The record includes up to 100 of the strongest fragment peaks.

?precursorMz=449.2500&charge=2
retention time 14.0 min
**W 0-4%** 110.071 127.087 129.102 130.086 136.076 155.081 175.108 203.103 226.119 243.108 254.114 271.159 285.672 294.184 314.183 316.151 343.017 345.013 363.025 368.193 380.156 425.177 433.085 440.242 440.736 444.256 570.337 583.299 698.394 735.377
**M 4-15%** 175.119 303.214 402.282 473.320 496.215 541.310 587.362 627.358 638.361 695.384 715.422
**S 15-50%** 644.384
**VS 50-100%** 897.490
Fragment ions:
155.08 → a2
175.12 → y1
226.12 → a3
243.11 → internal AGN
254.11 → b3
285.67 → y5-NH3 2+
294.18 → y5 2+
303.21 → y2
314.18 → y6-NH3 2+
402.28 → y3
425.18 → b5
440.24 → precursor-H2O 2+
440.74 → precursor-NH3 2+
473.32 → y4
496.22 → b6
570.34 → y5-NH3
587.36 → y5
627.36 → y6-NH3
644.38 → y6
698.39 → y7-NH3
715.42 → y7
897.49 → precursor
Sequence: [-17.0265]-QAAGNAVKR - firm
Calculated monoisotopic mass: 896.4828 Da
Mass error: +2.9 ppm
Backbone bonds with an ion: 7 of 8
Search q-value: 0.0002
Precursor neutral mass: 896.485 Da

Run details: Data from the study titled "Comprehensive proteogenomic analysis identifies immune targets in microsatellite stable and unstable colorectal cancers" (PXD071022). The sample originates from Homo sapiens. Experimental condition: material: primary tumor tissue (colon); clinical group: colorectal adenocarcinoma; extract: HLA class I peptides (W6/32 immunoprecipitation). Note that the peptides were measured with no protease digestion. Instrument used: Orbitrap Ascend.